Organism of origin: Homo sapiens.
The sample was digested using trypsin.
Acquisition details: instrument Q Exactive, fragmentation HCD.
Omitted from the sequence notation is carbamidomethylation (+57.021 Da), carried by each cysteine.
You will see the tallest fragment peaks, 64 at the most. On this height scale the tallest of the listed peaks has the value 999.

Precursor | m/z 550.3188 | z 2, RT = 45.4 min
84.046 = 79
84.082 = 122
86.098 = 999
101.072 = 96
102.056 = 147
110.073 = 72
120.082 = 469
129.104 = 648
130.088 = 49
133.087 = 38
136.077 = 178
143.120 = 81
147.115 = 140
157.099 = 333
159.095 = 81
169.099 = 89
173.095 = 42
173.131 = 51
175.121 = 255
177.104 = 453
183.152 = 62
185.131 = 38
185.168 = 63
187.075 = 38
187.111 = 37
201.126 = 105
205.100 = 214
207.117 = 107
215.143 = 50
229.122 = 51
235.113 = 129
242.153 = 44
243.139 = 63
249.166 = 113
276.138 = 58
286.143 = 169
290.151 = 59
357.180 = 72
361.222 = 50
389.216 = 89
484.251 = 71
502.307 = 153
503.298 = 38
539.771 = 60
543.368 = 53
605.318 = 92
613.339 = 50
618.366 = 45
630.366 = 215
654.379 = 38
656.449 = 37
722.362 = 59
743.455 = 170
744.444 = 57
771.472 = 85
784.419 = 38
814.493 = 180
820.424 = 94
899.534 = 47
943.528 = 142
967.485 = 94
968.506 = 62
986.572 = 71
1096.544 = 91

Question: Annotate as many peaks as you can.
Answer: 175.121 -> y1, 290.151 -> y2, 389.216 -> y3, 502.307 -> y4, 630.366 -> y5, 743.455 -> y6, 814.493 -> y7, 943.528 -> y8, 157.099 -> b2, 286.143 -> b3, 357.180 -> b4, 613.339 -> y5-NH3, 129.104 -> a2, 185.131 -> int(AL), 201.126 -> int(VE-CO), 229.122 -> int(VE), 242.153 -> int(LQ), 84.046 -> imm(E-H2O), 86.098 -> imm(L/I), 101.072 -> imm(Q), 102.056 -> imm(E)

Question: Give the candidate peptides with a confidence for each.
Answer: GVEALQLVDR [99%]

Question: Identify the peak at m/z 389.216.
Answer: m/z 389.216, ion y3, the last 3 residues (VDR), charge 1+.

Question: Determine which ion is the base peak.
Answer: The peak at m/z 86.098 is assigned to imm(L/I), which represents the immonium ion of leucine or isoleucine.